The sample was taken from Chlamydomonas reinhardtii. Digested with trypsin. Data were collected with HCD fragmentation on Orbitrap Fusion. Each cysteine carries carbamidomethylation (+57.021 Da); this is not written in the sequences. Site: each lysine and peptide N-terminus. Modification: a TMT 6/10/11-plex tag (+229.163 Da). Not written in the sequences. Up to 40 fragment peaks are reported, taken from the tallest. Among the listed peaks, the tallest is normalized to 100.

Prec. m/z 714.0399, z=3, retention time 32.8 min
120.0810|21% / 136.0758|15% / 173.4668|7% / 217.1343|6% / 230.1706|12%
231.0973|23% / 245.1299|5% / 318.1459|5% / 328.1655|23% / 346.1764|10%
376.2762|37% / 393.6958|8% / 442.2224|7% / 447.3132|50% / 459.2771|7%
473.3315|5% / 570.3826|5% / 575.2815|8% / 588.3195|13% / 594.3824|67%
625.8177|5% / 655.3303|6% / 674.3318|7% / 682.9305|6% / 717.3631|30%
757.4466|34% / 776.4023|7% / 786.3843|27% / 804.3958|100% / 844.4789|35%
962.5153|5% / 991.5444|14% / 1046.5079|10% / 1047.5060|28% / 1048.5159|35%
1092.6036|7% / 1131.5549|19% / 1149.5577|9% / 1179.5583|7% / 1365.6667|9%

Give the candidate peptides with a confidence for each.
SAAEESPFTFSYFAK 0.99

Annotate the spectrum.
| m/z | ion |
|---|---|
| 120.0810 | immonium F |
| 136.0758 | immonium Y |
| 217.1343 | int. PF-CO |
| 230.1706 | tag ion |
| 245.1299 | int. PF |
| 328.1655 | int. PFT-H2O |
| 346.1764 | int. PFT |
| 376.2762 | y1+ |
| 447.3132 | y2+ |
| 459.2771 | b3+ |
| 588.3195 | b4+ |
| 594.3824 | y3+ |
| 717.3631 | b5+ |
| 757.4466 | y4+ |
| 776.4023 | a6+ |
| 786.3843 | b6-H2O+ |
| 804.3958 | b6+ |
| 844.4789 | y5+ |
| 991.5444 | y6+ |
| 1048.5159 | b8+ |
| 1092.6036 | y7+ |
| 1131.5549 | b9-H2O+ |
| 1149.5577 | b9+ |

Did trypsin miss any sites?
No site was missed.

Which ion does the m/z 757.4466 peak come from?
Identity of m/z 757.4466: y4+ - the last 4 residues (YFAK), charge 1+.

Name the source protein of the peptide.
Uncharacterized protein (CHLRE_01g024950v5, A0A2K3E6D4), residues 97 to 111.

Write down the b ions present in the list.
b3, b4, b5, b6, b8 and b9.